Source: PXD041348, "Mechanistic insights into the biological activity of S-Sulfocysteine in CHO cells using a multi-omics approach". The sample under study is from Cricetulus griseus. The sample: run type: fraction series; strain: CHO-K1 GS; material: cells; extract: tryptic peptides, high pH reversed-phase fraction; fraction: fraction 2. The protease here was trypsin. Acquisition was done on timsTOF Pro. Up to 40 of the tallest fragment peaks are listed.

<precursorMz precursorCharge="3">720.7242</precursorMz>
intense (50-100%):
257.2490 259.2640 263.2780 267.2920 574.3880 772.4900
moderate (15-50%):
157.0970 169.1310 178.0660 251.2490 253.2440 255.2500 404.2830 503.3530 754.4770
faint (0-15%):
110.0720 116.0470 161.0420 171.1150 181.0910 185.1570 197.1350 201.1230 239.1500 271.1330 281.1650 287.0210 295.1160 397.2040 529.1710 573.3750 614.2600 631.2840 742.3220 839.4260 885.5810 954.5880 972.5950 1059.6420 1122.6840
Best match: [TMTpro]-VVAPTISSPVC[Carbamidomethyl]QEQLVE - 0.85
Chemical formula: C88[13C]7H159N21[15N]2O31S
Theoretical neutral mass: 2159.1469 Da
Share of listed intensity explained: 31%
Bond coverage: 7 of 16
Cleavage: one end was not made by the enzyme
Matched peaks:
  404.2830 b1
  503.3530 b2
  574.3880 b3
  614.2600 int. PVC[Carbamidomethyl]QE
  742.3220 int. PVC[Carbamidomethyl]QEQ
  754.4770 b5-H2O
  772.4900 b5
  885.5810 b6
  954.5880 b7-H2O
  972.5950 b7
  1059.6420 b8